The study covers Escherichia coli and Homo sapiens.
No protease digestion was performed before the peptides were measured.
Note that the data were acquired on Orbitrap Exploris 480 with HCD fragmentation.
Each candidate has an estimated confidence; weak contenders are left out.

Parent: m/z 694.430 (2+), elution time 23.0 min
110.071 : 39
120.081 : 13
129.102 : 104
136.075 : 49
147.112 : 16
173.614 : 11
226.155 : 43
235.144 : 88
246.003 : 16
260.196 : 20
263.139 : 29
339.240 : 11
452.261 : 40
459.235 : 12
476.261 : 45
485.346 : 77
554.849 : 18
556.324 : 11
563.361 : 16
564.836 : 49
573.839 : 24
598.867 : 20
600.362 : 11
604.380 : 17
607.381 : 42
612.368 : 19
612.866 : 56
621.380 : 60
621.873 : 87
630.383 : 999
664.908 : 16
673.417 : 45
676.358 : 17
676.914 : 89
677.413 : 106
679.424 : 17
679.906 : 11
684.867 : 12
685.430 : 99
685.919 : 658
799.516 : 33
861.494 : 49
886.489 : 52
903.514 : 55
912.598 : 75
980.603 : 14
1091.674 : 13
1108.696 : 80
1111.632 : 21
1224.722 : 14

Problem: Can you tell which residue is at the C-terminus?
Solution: Lysine, K.

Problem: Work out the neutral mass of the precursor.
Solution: Result 1386.845 Da; calc: (m/z − 1.00728) × 2.

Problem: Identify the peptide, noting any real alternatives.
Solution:
  YVGRLSARPKLK - 0.99

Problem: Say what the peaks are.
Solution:
- precursor-17(2+), 685.919
- y1-18, 129.102
- precursor-18(2+), 685.430
- a2, 235.144
- y10-17, 1108.696
- y4, 485.346
- y8, 912.598
- b11(2+), 621.380
- b11-17(2+), 612.866
- b8, 903.514
- b8-17, 886.489
- imm Y, 136.075
- b10(2+), 564.836
- b4, 476.261
- internal PK, 226.155
- b8(2+), 452.261
- y7, 799.516
- b2, 263.139
- b10-17, 1111.632
- y2, 260.196
- b11-18(2+), 612.368
- y10-17(2+), 554.849
- y11-17(2+), 604.380
- y10(2+), 563.361
- y1, 147.112
- b11-17, 1224.722
- b4-17, 459.235
- internal PKL, 339.240
- b10-17(2+), 556.324

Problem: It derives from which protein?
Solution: Glutathione S-transferase P (GSTP1, P09211, Homo sapiens), residues 180 to 191.

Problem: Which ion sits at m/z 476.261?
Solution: The ion b4 accounts for m/z 476.261: the first 4 residues (YVGR), charge 1+.

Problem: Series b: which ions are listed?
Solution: b2, b4, b8, b10 and b11.